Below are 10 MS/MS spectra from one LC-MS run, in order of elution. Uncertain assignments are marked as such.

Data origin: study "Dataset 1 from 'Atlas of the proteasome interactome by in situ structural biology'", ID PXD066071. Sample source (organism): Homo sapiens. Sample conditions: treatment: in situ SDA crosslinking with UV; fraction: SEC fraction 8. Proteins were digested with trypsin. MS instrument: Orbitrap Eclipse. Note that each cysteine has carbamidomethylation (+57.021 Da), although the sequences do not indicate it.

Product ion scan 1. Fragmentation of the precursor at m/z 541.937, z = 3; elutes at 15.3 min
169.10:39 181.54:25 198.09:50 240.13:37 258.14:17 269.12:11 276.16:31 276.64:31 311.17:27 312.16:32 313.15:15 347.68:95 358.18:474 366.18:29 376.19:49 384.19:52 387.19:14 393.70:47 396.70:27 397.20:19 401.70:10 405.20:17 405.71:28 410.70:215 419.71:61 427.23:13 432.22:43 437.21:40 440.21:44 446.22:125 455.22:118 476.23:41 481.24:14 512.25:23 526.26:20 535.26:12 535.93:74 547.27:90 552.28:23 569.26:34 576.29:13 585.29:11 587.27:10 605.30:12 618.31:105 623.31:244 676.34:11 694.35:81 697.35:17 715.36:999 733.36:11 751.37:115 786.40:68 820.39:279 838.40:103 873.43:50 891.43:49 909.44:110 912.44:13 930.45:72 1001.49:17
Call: APGSAAPAAGSAPAAAEEK (secure)
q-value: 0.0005 | From protein: Large ribosomal subunit protein P2 (RPLP2, P05387) | Location: 76-94
Fragment assignments:
169.10 39 b2
181.54 25 unknown
198.09 50 unknown
240.13 37 internal AAP
258.14 17 y2-H2O
269.12 11 unknown
276.16 31 y2
276.64 31 unknown
311.17 27 internal AAPA
312.16 32 unknown
313.15 15 b4
347.68 95 unknown
358.18 474 y7²⁺
366.18 29 b5-H2O
376.19 49 unknown
384.19 52 b5
387.19 14 y3-H2O
393.70 47 y8²⁺
396.70 27 unknown
397.20 19 unknown
401.70 10 unknown
405.20 17 y3
405.71 28 unknown
410.70 215 unknown
419.71 61 unknown
427.23 13 a6
432.22 43 unknown
437.21 40 y9²⁺
440.21 44 internal PAAAE
446.22 125 unknown
455.22 118 b6
476.23 41 y4
481.24 14 internal PGSAAP
512.25 23 unknown
526.26 20 unknown
535.26 12 unknown
535.93 74 prec-H2O³⁺
547.27 90 y5
552.28 23 b7
569.26 34 internal PAAAEE
576.29 13 y13-H2O²⁺
585.29 11 y13²⁺
587.27 10 unknown
605.30 12 b8-H2O
618.31 105 y6
623.31 244 b8
676.34 11 b9-H2O
694.35 81 b9
697.35 17 y7-H2O
715.36 999 y7
733.36 11 b10-H2O
751.37 115 b10
786.40 68 y8
820.39 279 b11-H2O
838.40 103 b11
873.43 50 y9
891.43 49 b12-H2O
909.44 110 b12
912.44 13 y10-H2O
930.45 72 y10
1001.49 17 y11

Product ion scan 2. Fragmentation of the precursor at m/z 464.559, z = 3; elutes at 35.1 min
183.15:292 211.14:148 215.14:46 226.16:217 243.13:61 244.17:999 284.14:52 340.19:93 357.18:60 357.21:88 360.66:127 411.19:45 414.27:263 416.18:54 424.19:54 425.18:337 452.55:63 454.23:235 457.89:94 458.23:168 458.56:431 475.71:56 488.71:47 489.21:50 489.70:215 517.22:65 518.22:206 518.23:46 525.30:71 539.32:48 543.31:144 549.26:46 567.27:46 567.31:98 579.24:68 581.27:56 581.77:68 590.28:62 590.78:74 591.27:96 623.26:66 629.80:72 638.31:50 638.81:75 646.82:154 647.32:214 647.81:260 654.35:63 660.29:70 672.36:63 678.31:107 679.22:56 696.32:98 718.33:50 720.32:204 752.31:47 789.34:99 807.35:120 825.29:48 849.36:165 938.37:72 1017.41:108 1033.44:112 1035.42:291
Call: PLENLEEEGLPK, carrying an aluminium ion in place of three protons (+23.958 Da) at an undetermined site (probable)
From protein: 26S proteasome non-ATPase regulatory subunit 6 (PSMD6, Q15008) | Location: 2-13
Fragment assignments:
183.15 292 a2
211.14 148 b2
215.14 46 internal LE-CO
226.16 217 y2-H2O
243.13 61 internal LE
244.17 999 y2
284.14 52 unknown
340.19 93 b3
357.18 60 internal LEN
357.21 88 unknown
360.66 127 unknown
411.19 45 unknown
414.27 263 y4
416.18 54 unknown
424.19 54 unknown
425.18 337 unknown
452.55 63 unknown
454.23 235 b4
457.89 94 unknown
458.23 168 unknown
458.56 431 prec-H2O³⁺
475.71 56 unknown
488.71 47 unknown
489.21 50 unknown
489.70 215 unknown
517.22 65 unknown
518.22 206 unknown
518.23 46 y9-NH3²⁺
525.30 71 y5-H2O
539.32 48 a5
543.31 144 y5
549.26 46 unknown
567.27 46 unknown
567.31 98 b5
579.24 68 unknown
581.27 56 unknown
581.77 68 unknown
590.28 62 unknown
590.78 74 unknown
591.27 96 y10²⁺
623.26 66 unknown
629.80 72 unknown
638.31 50 unknown
638.81 75 y11-H2O²⁺
646.82 154 unknown
647.32 214 unknown
647.81 260 y11²⁺
654.35 63 y6-H2O
660.29 70 unknown
672.36 63 y6
678.31 107 unknown
679.22 56 unknown
696.32 98 unknown
718.33 50 unknown
720.32 204 b6
752.31 47 unknown
789.34 99 unknown
807.35 120 y7-H2O
825.29 48 unknown
849.36 165 b7
938.37 72 unknown
1017.41 108 b9-H2O
1033.44 112 unknown
1035.42 291 b9

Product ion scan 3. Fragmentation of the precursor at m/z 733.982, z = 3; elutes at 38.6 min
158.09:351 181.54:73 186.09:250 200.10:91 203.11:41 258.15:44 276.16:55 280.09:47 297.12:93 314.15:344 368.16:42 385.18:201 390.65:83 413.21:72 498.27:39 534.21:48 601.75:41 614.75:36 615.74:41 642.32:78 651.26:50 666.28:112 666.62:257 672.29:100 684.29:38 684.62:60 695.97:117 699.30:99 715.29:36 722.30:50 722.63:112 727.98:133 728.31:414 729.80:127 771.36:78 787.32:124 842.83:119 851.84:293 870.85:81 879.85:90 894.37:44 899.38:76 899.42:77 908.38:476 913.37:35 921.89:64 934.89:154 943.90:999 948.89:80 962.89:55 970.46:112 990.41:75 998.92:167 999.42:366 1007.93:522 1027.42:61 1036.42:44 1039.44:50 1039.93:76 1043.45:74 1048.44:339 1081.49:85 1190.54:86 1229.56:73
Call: NAQAIEDMVGYAQETQHEK with a calcium ion in place of two protons (+37.947 Da) (unlocalised) (probable)
From protein: 26S proteasome non-ATPase regulatory subunit 1 (PSMD1, Q99460) | Location: 525-543
Fragment assignments:
158.09 351 a2
181.54 73 unknown
186.09 250 b2
200.10 91 internal AQ
203.11 41 unknown
258.15 44 y2-H2O
276.16 55 y2
280.09 47 unknown
297.12 93 b3-NH3
314.15 344 b3
368.16 42 b4-NH3
385.18 201 b4
390.65 83 unknown
413.21 72 y3
498.27 39 b5
534.21 48 unknown
601.75 41 unknown
614.75 36 unknown
615.74 41 unknown
642.32 78 y5
651.26 50 unknown
666.28 112 unknown
666.62 257 unknown
672.29 100 y17³⁺
684.29 38 unknown
684.62 60 unknown
695.97 117 y18³⁺
699.30 99 unknown
715.29 36 unknown
722.30 50 unknown
722.63 112 unknown
727.98 133 prec-H2O³⁺
728.31 414 prec-NH3³⁺
729.80 127 unknown
771.36 78 y6
787.32 124 y13²⁺
842.83 119 y14-H2O²⁺
851.84 293 y14²⁺
870.85 81 unknown
879.85 90 unknown
894.37 44 unknown
899.38 76 y15-H2O²⁺
899.42 77 y7
908.38 476 y15²⁺
913.37 35 unknown
921.89 64 unknown
934.89 154 y16-H2O²⁺
943.90 999 y16²⁺
948.89 80 unknown
962.89 55 b17²⁺
970.46 112 y8
990.41 75 unknown
998.92 167 y17-H2O²⁺
999.42 366 y17-NH3²⁺
1007.93 522 y17²⁺
1027.42 61 b18²⁺
1036.42 44 unknown
1039.44 50 unknown
1039.93 76 unknown
1043.45 74 y18²⁺
1048.44 339 unknown
1081.49 85 unknown
1190.54 86 y10
1229.56 73 unknown

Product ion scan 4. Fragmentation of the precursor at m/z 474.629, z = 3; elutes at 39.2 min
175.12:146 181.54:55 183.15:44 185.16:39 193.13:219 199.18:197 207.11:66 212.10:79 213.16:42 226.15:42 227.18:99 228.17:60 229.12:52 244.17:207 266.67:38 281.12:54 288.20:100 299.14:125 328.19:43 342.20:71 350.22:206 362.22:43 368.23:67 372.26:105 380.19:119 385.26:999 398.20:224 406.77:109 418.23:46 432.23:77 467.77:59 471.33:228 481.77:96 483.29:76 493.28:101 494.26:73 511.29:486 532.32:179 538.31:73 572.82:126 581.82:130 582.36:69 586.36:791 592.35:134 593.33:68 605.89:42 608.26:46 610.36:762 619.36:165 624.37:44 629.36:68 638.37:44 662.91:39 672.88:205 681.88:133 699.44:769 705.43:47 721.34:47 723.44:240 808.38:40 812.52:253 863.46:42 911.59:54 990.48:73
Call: PNSVLVIIDVKPK (secure)
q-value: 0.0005 | From protein: 26S proteasome non-ATPase regulatory subunit 7 (PSMD7, P51665) | Location: 117-129
Fragment assignments:
175.12 146 unknown
181.54 55 unknown
183.15 44 unknown
185.16 39 internal VL-CO
193.13 219 unknown
199.18 197 internal II-CO
207.11 66 unknown
212.10 79 b2
213.16 42 internal VL
226.15 42 y2-H2O
227.18 99 internal II
228.17 60 internal VK
229.12 52 internal ID
244.17 207 y2
266.67 38 unknown
281.12 54 b3-H2O
288.20 100 unknown
299.14 125 b3
328.19 43 internal IDV
342.20 71 internal IID
350.22 206 y6²⁺
362.22 43 unknown
368.23 67 unknown
372.26 105 y3
380.19 119 b4-H2O
385.26 999 unknown
398.20 224 b4
406.77 109 y7²⁺
418.23 46 unknown
432.23 77 unknown
467.77 59 unknown
471.33 228 y4
481.77 96 unknown
483.29 76 a5
493.28 101 b5-H2O
494.26 73 b5-NH3
511.29 486 b5
532.32 179 unknown
538.31 73 unknown
572.82 126 unknown
581.82 130 unknown
582.36 69 a6
586.36 791 y5
592.35 134 b6-H2O
593.33 68 b6-NH3
605.89 42 y11²⁺
608.26 46 unknown
610.36 762 b6
619.36 165 unknown
624.37 44 unknown
629.36 68 unknown
638.37 44 unknown
662.91 39 y12²⁺
672.88 205 unknown
681.88 133 unknown
699.44 769 y6
705.43 47 b7-H2O
721.34 47 unknown
723.44 240 b7
808.38 40 unknown
812.52 253 y7
863.46 42 unknown
911.59 54 y8
990.48 73 unknown

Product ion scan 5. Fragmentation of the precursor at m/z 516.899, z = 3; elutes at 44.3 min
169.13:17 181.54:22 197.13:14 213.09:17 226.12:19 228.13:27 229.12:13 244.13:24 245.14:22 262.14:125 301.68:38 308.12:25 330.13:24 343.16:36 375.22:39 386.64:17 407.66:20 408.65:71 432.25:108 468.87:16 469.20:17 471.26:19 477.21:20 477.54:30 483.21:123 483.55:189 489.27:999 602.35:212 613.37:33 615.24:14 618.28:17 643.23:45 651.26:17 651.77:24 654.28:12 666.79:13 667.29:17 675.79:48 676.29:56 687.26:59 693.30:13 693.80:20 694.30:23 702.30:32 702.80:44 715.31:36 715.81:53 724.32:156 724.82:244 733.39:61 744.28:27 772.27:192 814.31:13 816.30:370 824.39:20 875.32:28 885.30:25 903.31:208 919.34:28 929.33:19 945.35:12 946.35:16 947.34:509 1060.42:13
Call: VPDSTYEMIGGLDK, carrying an aluminium ion in place of three protons (+23.958 Da) at an undetermined site (probable)
From protein: 26S proteasome regulatory subunit 8 (PSMC5, P62195) | Location: 143-156
Fragment assignments:
169.13 17 a2
181.54 22 unknown
197.13 14 b2
213.09 17 unknown
226.12 19 unknown
228.13 27 internal IGG
229.12 13 internal LD
244.13 24 y2-H2O
245.14 22 y5²⁺
262.14 125 y2
301.68 38 y6²⁺
308.12 25 a3
330.13 24 unknown
343.16 36 internal GGLD
375.22 39 y3
386.64 17 unknown
407.66 20 unknown
408.65 71 unknown
432.25 108 y4
468.87 16 unknown
469.20 17 unknown
471.26 19 y5-H2O
477.21 20 unknown
477.54 30 unknown
483.21 123 unknown
483.55 189 unknown
489.27 999 y5
602.35 212 y6
613.37 33 unknown
615.24 14 unknown
618.28 17 unknown
643.23 45 unknown
651.26 17 unknown
651.77 24 unknown
654.28 12 unknown
666.79 13 unknown
667.29 17 unknown
675.79 48 unknown
676.29 56 unknown
687.26 59 b6
693.30 13 unknown
693.80 20 unknown
694.30 23 unknown
702.30 32 unknown
702.80 44 unknown
715.31 36 unknown
715.81 53 unknown
724.32 156 unknown
724.82 244 unknown
733.39 61 y7
744.28 27 unknown
772.27 192 unknown
814.31 13 unknown
816.30 370 b7
824.39 20 unknown
875.32 28 unknown
885.30 25 unknown
903.31 208 unknown
919.34 28 a8
929.33 19 b8-H2O
945.35 12 unknown
946.35 16 unknown
947.34 509 b8
1060.42 13 b9

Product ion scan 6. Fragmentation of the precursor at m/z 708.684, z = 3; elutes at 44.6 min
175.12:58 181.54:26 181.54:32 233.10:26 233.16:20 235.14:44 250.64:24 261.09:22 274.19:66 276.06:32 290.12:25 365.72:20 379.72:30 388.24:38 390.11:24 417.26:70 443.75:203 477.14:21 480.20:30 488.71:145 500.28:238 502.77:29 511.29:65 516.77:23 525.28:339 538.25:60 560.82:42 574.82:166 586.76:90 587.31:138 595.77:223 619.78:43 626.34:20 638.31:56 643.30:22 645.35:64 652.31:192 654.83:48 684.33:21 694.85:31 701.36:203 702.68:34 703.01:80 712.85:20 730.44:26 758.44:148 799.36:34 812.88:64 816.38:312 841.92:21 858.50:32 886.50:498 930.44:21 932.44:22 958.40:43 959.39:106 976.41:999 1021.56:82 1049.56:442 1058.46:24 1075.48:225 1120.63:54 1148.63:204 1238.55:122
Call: FLRPMLQYVCDNSPEVR (secure)
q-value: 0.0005 | From protein: Importin-5 (IPO5, O00410) | Location: 906-922
Fragment assignments:
175.12 58 y1
181.54 26 unknown
181.54 32 unknown
233.10 26 unknown
233.16 20 a2
235.14 44 unknown
250.64 24 y4²⁺
261.09 22 unknown
274.19 66 y2
276.06 32 internal CD
290.12 25 unknown
365.72 20 unknown
379.72 30 b6²⁺
388.24 38 unknown
390.11 24 internal CDN
417.26 70 b3
443.75 203 b7²⁺
477.14 21 internal CDNS
480.20 30 y8-NH3²⁺
488.71 145 y8²⁺
500.28 238 y4
502.77 29 unknown
511.29 65 unknown
516.77 23 b8-NH3²⁺
525.28 339 b8²⁺
538.25 60 y9²⁺
560.82 42 unknown
574.82 166 b9²⁺
586.76 90 unknown
587.31 138 y5
595.77 223 unknown
619.78 43 y10²⁺
626.34 20 unknown
638.31 56 unknown
643.30 22 unknown
645.35 64 b5
652.31 192 unknown
654.83 48 b10²⁺
684.33 21 y6-NH3
694.85 31 unknown
701.36 203 y6
702.68 34 prec-H2O³⁺
703.01 80 prec-NH3³⁺
712.85 20 unknown
730.44 26 a6
758.44 148 b6
799.36 34 y7-NH3
812.88 64 b13²⁺
816.38 312 y7
841.92 21 unknown
858.50 32 a7
886.50 498 b7
930.44 21 unknown
932.44 22 y15²⁺
958.40 43 y8-H2O
959.39 106 y8-NH3
976.41 999 y8
1021.56 82 a8
1049.56 442 b8
1058.46 24 y9-NH3
1075.48 225 y9
1120.63 54 a9
1148.63 204 b9
1238.55 122 y10

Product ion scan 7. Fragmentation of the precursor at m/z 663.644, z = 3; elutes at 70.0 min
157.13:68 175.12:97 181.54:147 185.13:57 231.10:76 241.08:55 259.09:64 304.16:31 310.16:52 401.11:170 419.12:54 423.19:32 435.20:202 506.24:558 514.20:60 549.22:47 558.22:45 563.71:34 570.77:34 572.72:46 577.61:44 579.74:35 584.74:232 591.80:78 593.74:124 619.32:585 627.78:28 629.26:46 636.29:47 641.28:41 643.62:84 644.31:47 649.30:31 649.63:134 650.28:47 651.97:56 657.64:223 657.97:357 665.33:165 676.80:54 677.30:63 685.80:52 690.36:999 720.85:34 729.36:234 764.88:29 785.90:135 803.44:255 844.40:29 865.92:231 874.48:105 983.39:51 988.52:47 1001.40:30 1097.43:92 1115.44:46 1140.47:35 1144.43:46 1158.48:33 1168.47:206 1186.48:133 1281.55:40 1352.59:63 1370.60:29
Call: none found

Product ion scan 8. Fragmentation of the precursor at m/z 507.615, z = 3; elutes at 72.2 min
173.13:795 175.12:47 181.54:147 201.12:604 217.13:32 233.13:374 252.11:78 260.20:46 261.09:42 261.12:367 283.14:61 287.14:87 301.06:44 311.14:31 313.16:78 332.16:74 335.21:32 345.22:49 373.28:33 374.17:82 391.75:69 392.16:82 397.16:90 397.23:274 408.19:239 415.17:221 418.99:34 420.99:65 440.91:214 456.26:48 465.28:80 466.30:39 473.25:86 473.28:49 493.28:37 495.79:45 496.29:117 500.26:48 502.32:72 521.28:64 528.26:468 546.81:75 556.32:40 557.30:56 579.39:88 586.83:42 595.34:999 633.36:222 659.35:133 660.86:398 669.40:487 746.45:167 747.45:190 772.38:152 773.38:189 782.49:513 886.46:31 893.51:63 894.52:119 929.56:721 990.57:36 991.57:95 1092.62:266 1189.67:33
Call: SLMPYFLLT[-18.0106]QAVR (uncertain)
Fragment assignments:
173.13 795 a2
175.12 47 y1
181.54 147 unknown
201.12 604 b2
217.13 32 unknown
233.13 374 internal PY-CO
252.11 78 unknown
260.20 46 unknown
261.09 42 unknown
261.12 367 internal PY
283.14 61 internal YF-CO
287.14 87 unknown
301.06 44 unknown
311.14 31 internal YF
313.16 78 unknown
332.16 74 b3
335.21 32 y6²⁺
345.22 49 y3
373.28 33 unknown
374.17 82 unknown
391.75 69 y7²⁺
392.16 82 internal MPY
397.16 90 unknown
397.23 274 y10³⁺
408.19 239 internal PYF
415.17 221 unknown
418.99 34 unknown
420.99 65 unknown
440.91 214 y11³⁺
456.26 48 y4-NH3
465.28 80 y8²⁺
466.30 39 unknown
473.25 86 unknown
473.28 49 y4
493.28 37 unknown
495.79 45 unknown
496.29 117 unknown
500.26 48 unknown
502.32 72 unknown
521.28 64 internal PYFL
528.26 468 unknown
546.81 75 y9²⁺
556.32 40 y5
557.30 56 unknown
579.39 88 unknown
586.83 42 y10-NH3²⁺
595.34 999 y10²⁺
633.36 222 unknown
659.35 133 unknown
660.86 398 y11²⁺
669.40 487 y6
746.45 167 unknown
747.45 190 unknown
772.38 152 unknown
773.38 189 unknown
782.49 513 y7
886.46 31 unknown
893.51 63 unknown
894.52 119 unknown
929.56 721 y8
990.57 36 unknown
991.57 95 unknown
1092.62 266 y9
1189.67 33 y10

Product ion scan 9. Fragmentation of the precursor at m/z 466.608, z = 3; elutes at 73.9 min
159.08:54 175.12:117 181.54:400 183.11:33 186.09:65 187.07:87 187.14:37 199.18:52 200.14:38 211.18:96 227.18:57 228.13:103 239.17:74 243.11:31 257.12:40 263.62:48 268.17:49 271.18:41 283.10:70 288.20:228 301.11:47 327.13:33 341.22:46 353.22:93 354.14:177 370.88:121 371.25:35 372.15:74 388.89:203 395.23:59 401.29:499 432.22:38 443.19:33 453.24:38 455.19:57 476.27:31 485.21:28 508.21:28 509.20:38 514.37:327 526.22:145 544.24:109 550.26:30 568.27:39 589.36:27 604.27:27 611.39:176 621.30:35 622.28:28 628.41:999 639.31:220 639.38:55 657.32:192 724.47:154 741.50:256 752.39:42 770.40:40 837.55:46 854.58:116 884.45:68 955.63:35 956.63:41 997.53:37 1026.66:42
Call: ADGQATLLNLLLR (secure)
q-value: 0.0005 | From protein: 26S proteasome non-ATPase regulatory subunit 3 (PSMD3, O43242) | Location: 244-256
Fragment assignments:
159.08 54 a2
175.12 117 y1
181.54 400 unknown
183.11 33 unknown
186.09 65 internal GQ
187.07 87 b2
187.14 37 unknown
199.18 52 internal LL-CO
200.14 38 internal LN-CO
211.18 96 unknown
227.18 57 internal LL
228.13 103 internal LN
239.17 74 unknown
243.11 31 unknown
257.12 40 internal GQA
263.62 48 unknown
268.17 49 unknown
271.18 41 y2-NH3
283.10 70 unknown
288.20 228 y2
301.11 47 internal DGQ
327.13 33 unknown
341.22 46 internal LLN
353.22 93 unknown
354.14 177 b4-H2O
370.88 121 unknown
371.25 35 y6²⁺
372.15 74 b4
388.89 203 unknown
395.23 59 unknown
401.29 499 y3
432.22 38 unknown
443.19 33 b5
453.24 38 unknown
455.19 57 unknown
476.27 31 unknown
485.21 28 unknown
508.21 28 unknown
509.20 38 unknown
514.37 327 y4
526.22 145 b6-H2O
544.24 109 b6
550.26 30 unknown
568.27 39 unknown
589.36 27 unknown
604.27 27 unknown
611.39 176 y5-NH3
621.30 35 unknown
622.28 28 unknown
628.41 999 y5
639.31 220 b7-H2O
639.38 55 unknown
657.32 192 b7
724.47 154 y6-NH3
741.50 256 y6
752.39 42 b8-H2O
770.40 40 b8
837.55 46 y7-NH3
854.58 116 y7
884.45 68 b9
955.63 35 y8
956.63 41 y8 isotope
997.53 37 b10
1026.66 42 y9

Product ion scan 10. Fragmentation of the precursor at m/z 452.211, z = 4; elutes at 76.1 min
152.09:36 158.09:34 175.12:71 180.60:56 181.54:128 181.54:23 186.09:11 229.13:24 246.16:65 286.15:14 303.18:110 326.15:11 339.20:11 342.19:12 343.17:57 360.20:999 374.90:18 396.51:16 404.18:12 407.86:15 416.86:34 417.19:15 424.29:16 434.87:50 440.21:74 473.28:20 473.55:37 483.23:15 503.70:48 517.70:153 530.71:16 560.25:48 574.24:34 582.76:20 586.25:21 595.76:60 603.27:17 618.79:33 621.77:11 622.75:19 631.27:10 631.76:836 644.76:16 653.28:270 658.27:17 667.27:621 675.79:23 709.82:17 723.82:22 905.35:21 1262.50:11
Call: ACLIFFDEIDAIGGAR and a calcium ion in place of two protons (+37.947 Da), position not fixed by the fragments (uncertain)
Fragment assignments:
152.09 36 y3²⁺
158.09 34 y1-NH3
175.12 71 y1
180.60 56 y4²⁺
181.54 128 unknown
181.54 23 unknown
186.09 11 internal GGA
229.13 24 y2-NH3
246.16 65 y2
286.15 14 y3-NH3
303.18 110 y3
326.15 11 unknown
339.20 11 unknown
342.19 12 y4-H2O
343.17 57 y4-NH3
360.20 999 y4
374.90 18 unknown
396.51 16 unknown
404.18 12 unknown
407.86 15 unknown
416.86 34 unknown
417.19 15 unknown
424.29 16 unknown
434.87 50 unknown
440.21 74 unknown
473.28 20 y5
473.55 37 unknown
483.23 15 unknown
503.70 48 unknown
517.70 153 unknown
530.71 16 unknown
560.25 48 unknown
574.24 34 unknown
582.76 20 unknown
586.25 21 unknown
595.76 60 unknown
603.27 17 unknown
618.79 33 unknown
621.77 11 unknown
622.75 19 unknown
631.27 10 unknown
631.76 836 unknown
644.76 16 unknown
653.28 270 unknown
658.27 17 unknown
667.27 621 unknown
675.79 23 unknown
709.82 17 unknown
723.82 22 unknown
905.35 21 b7
1262.50 11 b10